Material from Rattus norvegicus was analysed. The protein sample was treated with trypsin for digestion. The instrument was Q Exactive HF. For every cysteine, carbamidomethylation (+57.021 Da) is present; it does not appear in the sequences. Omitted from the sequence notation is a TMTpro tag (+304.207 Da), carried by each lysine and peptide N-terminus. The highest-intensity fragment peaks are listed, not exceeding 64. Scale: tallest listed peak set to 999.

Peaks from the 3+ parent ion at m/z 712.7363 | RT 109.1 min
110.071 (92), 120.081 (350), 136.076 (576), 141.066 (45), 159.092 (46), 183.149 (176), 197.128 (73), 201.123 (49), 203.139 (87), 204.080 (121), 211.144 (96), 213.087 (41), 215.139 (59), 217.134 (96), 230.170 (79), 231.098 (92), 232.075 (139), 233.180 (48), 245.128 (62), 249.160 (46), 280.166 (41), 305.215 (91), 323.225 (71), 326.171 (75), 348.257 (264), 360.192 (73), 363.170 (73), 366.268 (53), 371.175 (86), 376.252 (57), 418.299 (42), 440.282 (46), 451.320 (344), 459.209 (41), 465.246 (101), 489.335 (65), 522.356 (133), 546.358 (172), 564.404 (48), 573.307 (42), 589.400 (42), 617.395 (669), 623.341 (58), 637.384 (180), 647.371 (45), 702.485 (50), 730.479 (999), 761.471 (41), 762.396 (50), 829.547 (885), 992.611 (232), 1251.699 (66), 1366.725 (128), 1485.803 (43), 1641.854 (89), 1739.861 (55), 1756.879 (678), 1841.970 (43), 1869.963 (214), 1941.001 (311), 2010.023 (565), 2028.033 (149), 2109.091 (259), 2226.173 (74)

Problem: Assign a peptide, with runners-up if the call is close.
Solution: ALGAIVYITEIDPICAL
Assignment confidence: 0.99

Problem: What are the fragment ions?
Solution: 730.479: b5 | 829.547: b6 | 617.395: b4 | 136.076: imm(Y) | 348.257: a1 | 992.611: b7 | 183.149: internal PI-CO | 546.358: b3 | 232.075: internal CA | 204.080: internal CA-CO | 211.144: internal PI | 231.098: internal TE | 305.215: cleaved tag | 203.139: y2 | 371.175: internal PIC | 326.171: internal IDP | 197.128: internal IT-H2O | 363.170: y3 | 489.335: b2 | 215.139: internal IT | 376.252: b1 | 702.485: a5 | 589.400: a4 | 573.307: y5 | 459.209: internal TEID | 213.087: internal DP